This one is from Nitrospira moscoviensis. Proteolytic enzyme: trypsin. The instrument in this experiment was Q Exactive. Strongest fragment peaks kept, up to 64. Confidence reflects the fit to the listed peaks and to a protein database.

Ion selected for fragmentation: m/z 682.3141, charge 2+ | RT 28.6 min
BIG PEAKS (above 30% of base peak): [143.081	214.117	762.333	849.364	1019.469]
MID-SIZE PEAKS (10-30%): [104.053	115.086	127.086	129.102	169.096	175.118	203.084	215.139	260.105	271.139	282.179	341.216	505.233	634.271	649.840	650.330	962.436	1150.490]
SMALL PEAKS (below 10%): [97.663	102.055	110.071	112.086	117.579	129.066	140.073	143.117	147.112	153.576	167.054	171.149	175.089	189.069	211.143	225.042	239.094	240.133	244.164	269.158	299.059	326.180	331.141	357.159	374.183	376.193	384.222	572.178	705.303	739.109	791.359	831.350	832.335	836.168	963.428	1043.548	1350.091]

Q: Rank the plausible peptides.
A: AAAMGLSGAEENSR (99%)

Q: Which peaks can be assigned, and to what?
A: immonium E 102.055; immonium M 104.053; immonium R-17 112.086; a2 115.086; GA internal 129.066; b2 143.081; AM-28 internal 175.089; y1 175.118; MG internal 189.069; AM internal 203.084; b3 214.117; AMG internal 260.105; AAMG internal 331.141; y3 376.193; y4 505.233; y5 634.271; y7 762.333; y8-18 831.350; y8-17 832.335; y8 849.364; y10 1019.469

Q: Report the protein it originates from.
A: HEAT repeat domain-containing protein (NITMOv2_0190, A0A0K2G6S4), residues 113 to 126.